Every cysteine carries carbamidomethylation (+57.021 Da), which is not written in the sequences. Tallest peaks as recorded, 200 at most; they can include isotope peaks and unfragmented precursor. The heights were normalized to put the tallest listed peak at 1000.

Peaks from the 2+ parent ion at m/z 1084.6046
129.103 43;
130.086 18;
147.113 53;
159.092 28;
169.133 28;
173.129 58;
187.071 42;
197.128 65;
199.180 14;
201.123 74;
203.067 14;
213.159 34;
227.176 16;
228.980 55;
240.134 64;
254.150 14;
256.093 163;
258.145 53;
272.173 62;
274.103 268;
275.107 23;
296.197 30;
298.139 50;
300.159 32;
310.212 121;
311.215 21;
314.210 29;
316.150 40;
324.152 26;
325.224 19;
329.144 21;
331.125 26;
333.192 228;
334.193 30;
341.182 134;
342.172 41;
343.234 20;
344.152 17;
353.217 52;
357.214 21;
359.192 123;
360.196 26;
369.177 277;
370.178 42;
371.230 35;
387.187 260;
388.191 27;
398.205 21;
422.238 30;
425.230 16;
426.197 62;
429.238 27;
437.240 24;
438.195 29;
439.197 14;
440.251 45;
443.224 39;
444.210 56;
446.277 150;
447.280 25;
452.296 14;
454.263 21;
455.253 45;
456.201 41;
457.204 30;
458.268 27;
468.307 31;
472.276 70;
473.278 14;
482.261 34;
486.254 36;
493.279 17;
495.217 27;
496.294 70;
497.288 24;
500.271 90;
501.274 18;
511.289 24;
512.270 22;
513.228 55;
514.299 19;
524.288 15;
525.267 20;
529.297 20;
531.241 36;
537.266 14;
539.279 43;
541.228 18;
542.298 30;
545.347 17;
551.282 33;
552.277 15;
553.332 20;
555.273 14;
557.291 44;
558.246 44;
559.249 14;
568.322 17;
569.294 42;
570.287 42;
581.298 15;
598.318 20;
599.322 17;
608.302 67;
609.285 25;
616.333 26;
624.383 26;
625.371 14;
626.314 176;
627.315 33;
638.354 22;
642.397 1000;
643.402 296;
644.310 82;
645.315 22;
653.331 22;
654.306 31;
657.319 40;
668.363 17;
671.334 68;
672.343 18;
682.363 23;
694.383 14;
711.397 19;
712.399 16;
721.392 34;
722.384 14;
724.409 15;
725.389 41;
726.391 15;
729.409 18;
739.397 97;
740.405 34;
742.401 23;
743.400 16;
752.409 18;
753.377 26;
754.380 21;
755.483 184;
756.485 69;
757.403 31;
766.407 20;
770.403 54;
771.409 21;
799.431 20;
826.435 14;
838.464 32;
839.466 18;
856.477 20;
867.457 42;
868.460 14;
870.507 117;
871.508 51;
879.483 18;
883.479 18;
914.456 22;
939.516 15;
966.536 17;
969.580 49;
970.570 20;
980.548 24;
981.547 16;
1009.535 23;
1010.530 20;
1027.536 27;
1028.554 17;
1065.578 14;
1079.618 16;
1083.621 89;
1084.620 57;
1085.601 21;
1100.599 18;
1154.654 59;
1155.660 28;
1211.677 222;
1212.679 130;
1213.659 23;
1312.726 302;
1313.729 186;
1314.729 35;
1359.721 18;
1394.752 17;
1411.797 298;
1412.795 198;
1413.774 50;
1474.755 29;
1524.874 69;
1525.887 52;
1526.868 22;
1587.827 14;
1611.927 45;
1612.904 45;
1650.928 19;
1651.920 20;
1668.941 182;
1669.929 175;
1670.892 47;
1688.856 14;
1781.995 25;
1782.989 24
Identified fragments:
y1: 147.113
y2: 333.192
y3: 446.277
y4: 545.347
y5: 642.397
y6: 755.483
y7: 870.507
y8: 969.580
y10: 1154.654
y11: 1211.677
y12: 1312.726
y13: 1411.797
y14: 1524.874
y15: 1611.927
y16: 1668.941
y17: 1781.995
b2: 187.071
b3: 274.103
b4: 387.187
b5: 500.271
b6: 557.291
b8: 757.403
b9: 856.477
y1-H2O: 129.103
y1-NH3: 130.086
y5-NH3: 625.371
y13-NH3: 1394.752
y16-H2O: 1650.928
b3-H2O: 256.093
b4-H2O: 369.177
b5-H2O: 482.261
b6-H2O: 539.279
b7-H2O: 626.314
b8-H2O: 739.397
b9-H2O: 838.464
b10-H2O: 939.516
a4: 359.192
a5: 472.276
a6: 529.297
a8: 729.409
int PV-CO: 169.133
int SL-CO: 173.129
int PV: 197.128
int LI-CO: 199.180
int SL: 201.123
int DS: 203.067
int IV: 213.159
int LI: 227.176
int IGS-H2O: 240.134
int IGS: 258.145
int DSL-H2O: 298.139
int IPV: 310.212
int DSL: 316.150
int NVD: 329.144
int GSIV: 357.214
int SLIG: 371.230
int PVLW: 496.294
immonium W: 159.092
b3 isotope: 275.107
int IPV isotope: 311.215
y2 isotope: 334.193
a4 isotope: 360.196
b4-H2O isotope: 370.178
b4 isotope: 388.191
y3 isotope: 447.280
a5 isotope: 473.278
b5 isotope: 501.274
b7-H2O isotope: 627.315
y5 isotope: 643.402
b8-H2O isotope: 740.405
y6 isotope: 756.485
b9-H2O isotope: 839.466
y7 isotope: 871.508
y10 isotope: 1155.660
y11 isotope: 1212.679
y12 isotope: 1313.729
y12 2nd isotope: 1314.729
y13 isotope: 1412.795
y14 isotope: 1525.887
y16-H2O isotope: 1651.920
y17 isotope: 1782.989
First choice: ADSLIGSIVTGANVDIPVLWK
ID confidence: 0.99
Close rivals: none found
PTMs: none
Molecular formula: C99H162N24O30
Calculated monoisotopic mass: 2167.1889 Da
Precursor mass error: +2.7 ppm
Matched intensity: 67%
Bonds covered: 18 of 20
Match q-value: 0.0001
Residues the ladder does not order: A1-D2, A12-N13

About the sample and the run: Experimental condition: organism: Metallosphaera javensis; material: whole cells; treatment: none (host monoculture). Digestion was done with trypsin. Which instrument and fragmentation? Orbitrap Exploris 480 and HCD.